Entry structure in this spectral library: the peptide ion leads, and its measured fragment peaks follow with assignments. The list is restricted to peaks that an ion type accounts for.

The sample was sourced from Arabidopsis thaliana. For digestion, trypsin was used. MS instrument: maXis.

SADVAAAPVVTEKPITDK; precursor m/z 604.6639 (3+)
<peaks>
mass 613.8535, intensity 999, ann y11^2+
mass 274.1032, intensity 543, ann b3
mass 720.4092, intensity 533, ann y14^2+
mass 931.5103, intensity 360, ann y8
mass 1226.6997, intensity 350, ann y11
mass 649.3714, intensity 326, ann y12^2+
mass 1030.5786, intensity 293, ann y9
mass 684.8903, intensity 260, ann y13^2+
mass 573.3240, intensity 210, ann y5
mass 345.1766, intensity 146, ann y3-H2O
mass 357.1773, intensity 141, ann internal-ADVA
mass 701.4178, intensity 134, ann y6
mass 286.1392, intensity 118, ann internal-ADV
mass 373.1720, intensity 112, ann b4
mass 830.4604, intensity 108, ann y7
mass 515.7930, intensity 102, ann y9^2+
mass 827.4567, intensity 93, ann y16^2+
mass 1129.6461, intensity 84, ann y10
mass 769.9415, intensity 79, ann y15^2+
mass 444.2106, intensity 76, ann b5
mass 654.3820, intensity 65, ann internal-PVVTEK
mass 296.1969, intensity 60, ann internal-PVV
mass 363.1862, intensity 59, ann y3
mass 215.1019, intensity 51, ann internal-DV
mass 242.1503, intensity 43, ann internal-VAA
mass 367.2325, intensity 40, ann internal-APVV
mass 355.1619, intensity 39, ann b4-H2O
mass 565.3267, intensity 39, ann y10^2+
mass 526.2872, intensity 37, ann internal-PVVTE
mass 268.1657, intensity 36, ann internal-APV
mass 711.4039, intensity 33, ann y14-H2O^2+
mass 1297.7355, intensity 33, ann y12
mass 262.1390, intensity 31, ann y2
mass 339.2021, intensity 30, ann internal-AAPV
mass 313.1875, intensity 30, ann internal-VAAA
mass 426.1974, intensity 29, ann b5-H2O
mass 416.2134, intensity 28, ann a5
mass 555.3133, intensity 27, ann y5-H2O
mass 397.2447, intensity 25, ann internal-PVVT
mass 497.2315, intensity 23, ann b6-H2O
mass 240.1335, intensity 22, ann internal-AAP
mass 311.1724, intensity 19, ann internal-AAAP
mass 515.2437, intensity 19, ann b6
mass 812.4468, intensity 18, ann y7-H2O
mass 339.2377, intensity 18, ann internal-KPI
mass 256.0919, intensity 17, ann b3-H2O
mass 1012.5719, intensity 16, ann y9-H2O
mass 586.2852, intensity 15, ann b7
mass 468.2801, intensity 14, ann internal-EKPI
mass 214.1180, intensity 13, ann internal-AAA
</peaks>
Confidence: confident, 99%